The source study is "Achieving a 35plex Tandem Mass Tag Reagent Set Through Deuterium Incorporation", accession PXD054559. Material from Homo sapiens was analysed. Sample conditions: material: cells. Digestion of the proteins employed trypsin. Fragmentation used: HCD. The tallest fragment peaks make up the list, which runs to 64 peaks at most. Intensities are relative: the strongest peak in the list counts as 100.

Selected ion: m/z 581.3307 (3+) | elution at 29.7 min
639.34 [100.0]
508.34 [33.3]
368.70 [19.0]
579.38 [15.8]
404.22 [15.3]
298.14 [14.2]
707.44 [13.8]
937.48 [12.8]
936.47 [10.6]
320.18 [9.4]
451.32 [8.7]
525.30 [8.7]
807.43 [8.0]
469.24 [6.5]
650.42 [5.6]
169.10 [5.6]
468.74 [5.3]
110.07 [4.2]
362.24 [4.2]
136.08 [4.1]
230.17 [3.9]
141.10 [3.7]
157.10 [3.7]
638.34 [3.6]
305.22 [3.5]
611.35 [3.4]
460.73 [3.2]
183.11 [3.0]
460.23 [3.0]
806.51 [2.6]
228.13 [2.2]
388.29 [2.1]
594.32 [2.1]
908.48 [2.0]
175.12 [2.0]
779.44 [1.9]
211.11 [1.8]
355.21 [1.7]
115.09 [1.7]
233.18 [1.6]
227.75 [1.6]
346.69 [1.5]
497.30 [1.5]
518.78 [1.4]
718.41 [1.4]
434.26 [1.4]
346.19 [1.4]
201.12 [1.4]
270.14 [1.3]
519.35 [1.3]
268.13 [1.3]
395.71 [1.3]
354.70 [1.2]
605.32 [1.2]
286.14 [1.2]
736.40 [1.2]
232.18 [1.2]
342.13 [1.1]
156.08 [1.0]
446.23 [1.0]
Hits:
1. (tmtpro)-GYNPAEVGAAGK(tmtpro) (prob. 0.99)
Mods: a TMTpro tag on the N-terminus and a TMTpro tag on K12
Theoretical neutral mass: 1740.9656 Da
Mass error: +2.7 ppm
Bonds covered: 11 of 11
Marked peaks: {"136.08": "Y immonium", "141.10": "internal PA-CO", "157.10": "internal VG", "169.10": "internal PA", "228.13": "internal VGA", "268.13": "internal EVG-H2O", "286.14": "internal EVG", "298.14": "internal PAE", "305.22": "tag ion", "362.24": "b1", "451.32": "y1", "497.30": "a2", "508.34": "y2", "525.30": "b2", "579.38": "y3", "611.35": "a3", "639.34": "b3", "650.42": "y4", "707.44": "y5", "736.40": "b4", "779.44": "a5", "806.51": "y6", "807.43": "b5", "908.48": "a6", "936.47": "b6"}